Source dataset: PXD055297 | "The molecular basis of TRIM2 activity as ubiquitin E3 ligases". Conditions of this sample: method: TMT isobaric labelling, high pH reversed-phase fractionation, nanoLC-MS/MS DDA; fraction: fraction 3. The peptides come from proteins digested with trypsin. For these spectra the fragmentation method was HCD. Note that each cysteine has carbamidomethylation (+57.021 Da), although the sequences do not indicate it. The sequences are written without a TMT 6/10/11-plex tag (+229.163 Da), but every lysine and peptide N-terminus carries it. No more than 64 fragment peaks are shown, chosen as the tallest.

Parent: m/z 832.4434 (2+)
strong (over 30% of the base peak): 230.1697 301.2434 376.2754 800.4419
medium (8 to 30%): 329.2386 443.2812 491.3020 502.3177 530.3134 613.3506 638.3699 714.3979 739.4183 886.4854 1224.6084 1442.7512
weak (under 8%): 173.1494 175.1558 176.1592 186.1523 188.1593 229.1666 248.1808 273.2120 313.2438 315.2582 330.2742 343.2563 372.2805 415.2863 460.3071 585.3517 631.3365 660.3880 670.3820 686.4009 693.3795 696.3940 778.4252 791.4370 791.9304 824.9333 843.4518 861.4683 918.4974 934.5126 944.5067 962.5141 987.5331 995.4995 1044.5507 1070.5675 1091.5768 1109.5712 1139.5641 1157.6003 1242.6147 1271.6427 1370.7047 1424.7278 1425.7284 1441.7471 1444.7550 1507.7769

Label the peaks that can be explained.
376.2754 [y(1) +K], 491.3020 [y(2) +D], 638.3699 [y(3) +F], 739.4183 [y(4) +T], 886.4854 [y(5) +F], 987.5331 [y(6) +T], 329.2386 [b(1) +V], 443.2812 [b(2) +N], 530.3134 [b(3) +S], 1070.5675 [y(7)-CH4SO], 1157.6003 [y(8)-CH4SO], 1271.6427 [y(9)-CH4SO], 613.3506 [b(4)-CH4SO], 714.3979 [b(5)-CH4SO], 861.4683 [b(6)-CH4SO], 962.5141 [b(7)-CH4SO], 1224.6084 [b(9)-CH4SO], 301.2434 [a(1)], 415.2863 [a(2)], 502.3177 [a(3)], 800.4419 [precursor-CH4SO++], 230.1697 [whole tag]

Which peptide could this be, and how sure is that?
VNSM(ox)TFTFDK - 0.99

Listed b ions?
b1, b2 and b3.

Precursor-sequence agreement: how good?
Calculation gives m/z 832.4419, hence an error of +1.8 ppm.

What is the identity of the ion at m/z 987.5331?
At m/z 987.5331 the ion is y(6), which denotes the last 6 residues (TFTFDK), charge 1+.

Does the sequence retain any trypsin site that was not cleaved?
The peptide contains none.